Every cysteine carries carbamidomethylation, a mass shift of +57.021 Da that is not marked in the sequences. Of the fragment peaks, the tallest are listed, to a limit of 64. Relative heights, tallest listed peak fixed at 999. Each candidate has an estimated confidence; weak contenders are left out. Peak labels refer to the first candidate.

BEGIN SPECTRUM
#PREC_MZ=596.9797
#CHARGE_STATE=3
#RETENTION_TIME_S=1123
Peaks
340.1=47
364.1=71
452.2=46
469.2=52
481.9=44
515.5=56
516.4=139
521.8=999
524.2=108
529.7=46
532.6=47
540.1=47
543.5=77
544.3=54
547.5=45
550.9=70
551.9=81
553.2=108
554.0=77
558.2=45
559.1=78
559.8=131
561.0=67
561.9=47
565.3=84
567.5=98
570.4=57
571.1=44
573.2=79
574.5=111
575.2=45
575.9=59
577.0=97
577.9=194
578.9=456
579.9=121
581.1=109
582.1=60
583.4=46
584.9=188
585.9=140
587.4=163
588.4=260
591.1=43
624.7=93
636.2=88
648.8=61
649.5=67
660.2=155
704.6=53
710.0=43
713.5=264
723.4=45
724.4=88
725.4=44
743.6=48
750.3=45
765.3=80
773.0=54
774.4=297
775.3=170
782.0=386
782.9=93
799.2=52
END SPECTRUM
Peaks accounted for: 452.2 y3 +YNR; 565.3 y4 +L; 636.2 y5 +A; 713.5 y12++; 782.0 y13++ +H; 521.8 y13+++; 364.1 b3 +ILH
Ranking:
1) ILHESTQTDKALYNR (confidence 0.99)
Molecular formula: C77H125N23O26 | Calculated mass: 1787.9166 Da | Explained intensity: 27% | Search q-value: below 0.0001 | From protein: Monofunctional C1-tetrahydrofolate synthase, mitochondrial (Mthfd1l, Q3V3R1) | Protein positions: 506-520 | Neutral mass: 1787.917 Da | Order not fixed by the main ion series: E4-K10, Y13-R15

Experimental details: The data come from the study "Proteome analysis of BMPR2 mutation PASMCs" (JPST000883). Derived from Mus musculus. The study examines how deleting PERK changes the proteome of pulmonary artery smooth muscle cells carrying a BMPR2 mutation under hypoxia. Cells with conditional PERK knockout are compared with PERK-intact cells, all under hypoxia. Sample conditions: material: pulmonary artery smooth muscle cells; treatment: hypoxia. The peptides result from digestion with trypsin. Spectra from Orbitrap Fusion ETD. Low-resolution MS/MS; allow 0.5 m/z on fragment masses.